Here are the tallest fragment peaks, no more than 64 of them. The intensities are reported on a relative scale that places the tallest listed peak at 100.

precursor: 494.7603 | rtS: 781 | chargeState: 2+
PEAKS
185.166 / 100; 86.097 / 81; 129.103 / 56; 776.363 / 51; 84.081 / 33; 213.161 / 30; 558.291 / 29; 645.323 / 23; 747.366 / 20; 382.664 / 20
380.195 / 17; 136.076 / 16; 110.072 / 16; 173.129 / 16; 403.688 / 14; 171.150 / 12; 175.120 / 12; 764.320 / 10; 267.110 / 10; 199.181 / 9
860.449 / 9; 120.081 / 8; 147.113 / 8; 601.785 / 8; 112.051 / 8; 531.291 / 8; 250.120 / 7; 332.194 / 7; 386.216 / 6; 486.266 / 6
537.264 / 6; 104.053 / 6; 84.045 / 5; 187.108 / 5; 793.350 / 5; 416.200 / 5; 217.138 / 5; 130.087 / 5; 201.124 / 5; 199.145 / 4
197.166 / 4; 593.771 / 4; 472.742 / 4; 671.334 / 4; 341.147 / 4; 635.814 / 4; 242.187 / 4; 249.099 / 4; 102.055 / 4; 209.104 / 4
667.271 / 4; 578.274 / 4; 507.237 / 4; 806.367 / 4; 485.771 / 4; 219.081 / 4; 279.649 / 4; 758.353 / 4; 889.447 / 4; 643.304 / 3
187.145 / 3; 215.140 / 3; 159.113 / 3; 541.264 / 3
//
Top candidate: VIMSPENAK - 0.99
PTMs: none; Chemical formula: C42H73N11O14S; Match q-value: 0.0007; Order not fixed by the main ion series: P5-E6, N7-A8
Peak annotations: 185.166 a2, 86.097 Imm-L/I, 129.103 y1-H2O, 776.363 y7, 84.081 Imm-K-NH3, 213.161 b2, 558.291 y5, 645.323 y6, 147.113 y1, 332.194 y3, 104.053 Imm-M, 84.045 Imm-E-H2O, 130.087 y1-NH3, 201.124 y2-NH3, 341.147 internal PEN, 102.055 Imm-E, 219.081 internal MS, 279.649 y5^2, 758.353 y7-H2O, 889.447 y8, 541.264 y5-NH3

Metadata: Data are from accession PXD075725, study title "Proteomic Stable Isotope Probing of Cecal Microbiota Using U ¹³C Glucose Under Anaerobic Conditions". Sample details: organism: mouse cecal microbiota; treatment: 100% U-13C glucose labelling; medium: deoxygenated M9 medium with 0.3 g/L sodium thioglycolate; setting: anaerobic incubation. Enzyme used for proteolysis: trypsin. Data were collected with HCD fragmentation on Orbitrap Fusion Lumos.